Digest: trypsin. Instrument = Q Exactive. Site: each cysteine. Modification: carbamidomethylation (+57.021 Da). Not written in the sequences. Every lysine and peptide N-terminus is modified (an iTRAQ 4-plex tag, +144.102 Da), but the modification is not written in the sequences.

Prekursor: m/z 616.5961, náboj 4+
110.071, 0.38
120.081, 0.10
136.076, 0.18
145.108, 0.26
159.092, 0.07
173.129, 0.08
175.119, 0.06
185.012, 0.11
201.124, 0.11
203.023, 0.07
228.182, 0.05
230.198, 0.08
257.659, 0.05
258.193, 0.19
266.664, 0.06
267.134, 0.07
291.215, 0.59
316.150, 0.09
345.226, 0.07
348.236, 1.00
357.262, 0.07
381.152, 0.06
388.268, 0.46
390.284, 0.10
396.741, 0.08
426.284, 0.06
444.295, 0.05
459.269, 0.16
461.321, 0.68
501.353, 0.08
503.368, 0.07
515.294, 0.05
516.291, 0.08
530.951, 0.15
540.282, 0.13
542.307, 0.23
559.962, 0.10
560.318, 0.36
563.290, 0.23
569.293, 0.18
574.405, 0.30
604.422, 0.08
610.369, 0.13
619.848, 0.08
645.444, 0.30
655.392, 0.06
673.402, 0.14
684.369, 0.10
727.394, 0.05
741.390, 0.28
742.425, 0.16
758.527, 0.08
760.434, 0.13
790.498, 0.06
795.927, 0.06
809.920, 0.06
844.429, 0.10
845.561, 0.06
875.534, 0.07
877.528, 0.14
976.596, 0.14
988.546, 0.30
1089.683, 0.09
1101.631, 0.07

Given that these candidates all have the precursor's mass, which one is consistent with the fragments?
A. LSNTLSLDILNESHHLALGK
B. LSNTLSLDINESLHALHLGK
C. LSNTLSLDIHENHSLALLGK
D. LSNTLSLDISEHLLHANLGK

The answer is C. The matched b and y ions number 13 for A, 12 for B, 21 for C and 12 for D.

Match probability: 0.90
Assigned peaks: immonium H = 110.071; tag ion = 145.108; int. LS-CO = 173.129; int. LS = 201.124; a(1) = 230.198; b(1) = 258.193; y(1) = 291.215; int. SLD = 316.150; b(2) = 345.226; y(2) = 348.236; int. HEN = 381.152; y(3)-NH3 = 444.295; b(3) = 459.269; y(3) = 461.321; b(13)³⁺ = 540.282; b(4)-H2O = 542.307; b(4) = 560.318; b(14)³⁺ = 569.293; y(4) = 574.405; b(10)²⁺ = 619.848; y(5) = 645.444; b(5)-H2O = 655.392; b(5) = 673.402; b(11)²⁺ = 684.369; b(12)²⁺ = 741.390; b(6)-H2O = 742.425; y(6) = 758.527; b(6) = 760.434; b(13)²⁺ = 809.920; b(14)-H2O²⁺ = 844.429; y(7) = 845.561; b(8) = 988.546; b(9) = 1101.631